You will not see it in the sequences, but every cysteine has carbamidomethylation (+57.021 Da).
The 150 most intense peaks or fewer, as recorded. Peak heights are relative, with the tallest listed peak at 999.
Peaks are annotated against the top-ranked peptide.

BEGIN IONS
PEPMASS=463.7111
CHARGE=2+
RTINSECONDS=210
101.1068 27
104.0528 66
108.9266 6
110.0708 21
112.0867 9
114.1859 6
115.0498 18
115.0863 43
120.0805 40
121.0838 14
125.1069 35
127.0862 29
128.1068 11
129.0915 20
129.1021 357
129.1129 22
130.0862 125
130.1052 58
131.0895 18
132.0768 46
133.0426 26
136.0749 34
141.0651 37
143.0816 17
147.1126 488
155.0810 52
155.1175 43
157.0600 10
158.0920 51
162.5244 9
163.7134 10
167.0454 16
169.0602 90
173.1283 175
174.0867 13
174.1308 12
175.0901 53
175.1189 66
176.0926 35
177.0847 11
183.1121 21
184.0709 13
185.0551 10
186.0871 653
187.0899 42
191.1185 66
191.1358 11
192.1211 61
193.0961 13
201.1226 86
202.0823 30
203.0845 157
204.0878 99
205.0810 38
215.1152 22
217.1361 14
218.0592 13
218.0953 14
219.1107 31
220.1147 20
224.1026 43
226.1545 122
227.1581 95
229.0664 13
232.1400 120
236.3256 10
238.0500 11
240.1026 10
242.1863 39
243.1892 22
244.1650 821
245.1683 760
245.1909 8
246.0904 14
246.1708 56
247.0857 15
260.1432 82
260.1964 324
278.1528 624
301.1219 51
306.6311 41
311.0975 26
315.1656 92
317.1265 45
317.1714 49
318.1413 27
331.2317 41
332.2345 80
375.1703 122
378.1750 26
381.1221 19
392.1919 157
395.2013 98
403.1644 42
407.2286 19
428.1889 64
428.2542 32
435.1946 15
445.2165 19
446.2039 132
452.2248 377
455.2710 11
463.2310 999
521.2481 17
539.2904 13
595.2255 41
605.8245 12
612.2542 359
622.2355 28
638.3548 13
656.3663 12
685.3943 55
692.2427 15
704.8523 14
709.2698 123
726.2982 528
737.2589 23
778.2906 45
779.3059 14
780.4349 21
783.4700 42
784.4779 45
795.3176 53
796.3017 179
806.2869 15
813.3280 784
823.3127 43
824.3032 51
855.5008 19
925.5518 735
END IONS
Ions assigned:
175.12  y1
232.14  y2
395.20  y3
452.22  y4
612.25  y5
306.63  y5^2+
726.30  y6
813.33  y7
201.12  b2
315.17  b3
158.09  y1-NH3
215.12  y2-NH3
378.18  y3-NH3
435.19  y4-NH3
595.23  y5-NH3
709.27  y6-NH3
795.32  y7-H2O
796.30  y7-NH3
183.11  b2-H2O
173.13  a2
381.12  internal CGY
112.09  imm. R-NH3
129.11  imm. R
133.04  imm. C(cam)
136.07  imm. Y
174.13  a2 iso1
Likeliest peptide: LSNCGYGR
Match confidence: 0.99
Close rivals: n/a
Error: +0.1 ppm
Bond coverage: 7 of 7
Order not fixed by the main ion series: none

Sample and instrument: Protease: trypsin. Tandem mass spectra were obtained on Orbitrap Fusion Lumos.